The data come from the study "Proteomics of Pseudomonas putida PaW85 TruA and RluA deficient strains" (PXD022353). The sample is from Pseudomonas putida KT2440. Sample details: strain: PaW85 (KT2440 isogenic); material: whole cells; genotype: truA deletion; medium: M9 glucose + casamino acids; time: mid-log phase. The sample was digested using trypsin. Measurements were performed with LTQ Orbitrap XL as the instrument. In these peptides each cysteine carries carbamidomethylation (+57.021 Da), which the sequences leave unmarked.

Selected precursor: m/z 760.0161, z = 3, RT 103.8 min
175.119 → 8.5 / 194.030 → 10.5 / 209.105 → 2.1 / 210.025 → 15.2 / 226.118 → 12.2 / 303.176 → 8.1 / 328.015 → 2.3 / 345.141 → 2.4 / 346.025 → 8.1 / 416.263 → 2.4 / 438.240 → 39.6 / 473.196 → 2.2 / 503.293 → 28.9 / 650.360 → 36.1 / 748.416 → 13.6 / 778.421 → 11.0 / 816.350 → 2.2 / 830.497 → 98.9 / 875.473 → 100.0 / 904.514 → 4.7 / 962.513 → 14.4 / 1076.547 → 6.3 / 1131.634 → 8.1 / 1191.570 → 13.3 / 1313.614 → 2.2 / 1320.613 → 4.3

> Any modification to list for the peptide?
Nope.

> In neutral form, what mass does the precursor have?
A neutral mass of 2277.026 Da follows from (m/z − 1.00728) × 3.

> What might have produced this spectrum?
* TDQQTNGAAAEDNSPQFSLQR 99%

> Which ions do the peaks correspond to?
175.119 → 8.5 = y1+ / 194.030 → 10.5 = ? / 209.105 → 2.1 = ? / 210.025 → 15.2 = ? / 226.118 → 12.2 = int. PQ / 303.176 → 8.1 = y2+ / 328.015 → 2.3 = ? / 345.141 → 2.4 = b3+ / 346.025 → 8.1 = ? / 416.263 → 2.4 = y3+ / 438.240 → 39.6 = y7++ / 473.196 → 2.2 = b4+ / 503.293 → 28.9 = y4+ / 650.360 → 36.1 = y5+ / 748.416 → 13.6 = ? / 778.421 → 11.0 = y6+ / 816.350 → 2.2 = b8+ / 830.497 → 98.9 = ? / 875.473 → 100.0 = y7+ / 904.514 → 4.7 = ? / 962.513 → 14.4 = y8+ / 1076.547 → 6.3 = y9+ / 1131.634 → 8.1 = ? / 1191.570 → 13.3 = y10+ / 1313.614 → 2.2 = ? / 1320.613 → 4.3 = y11+

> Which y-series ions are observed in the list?
y1, y2, y3, y4, y5, y6, y7, y8, y9, y10 and y11.

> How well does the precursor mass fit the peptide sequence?
Expected m/z 760.0159; deviation +0.3 ppm.

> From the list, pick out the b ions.
b3, b4 and b8.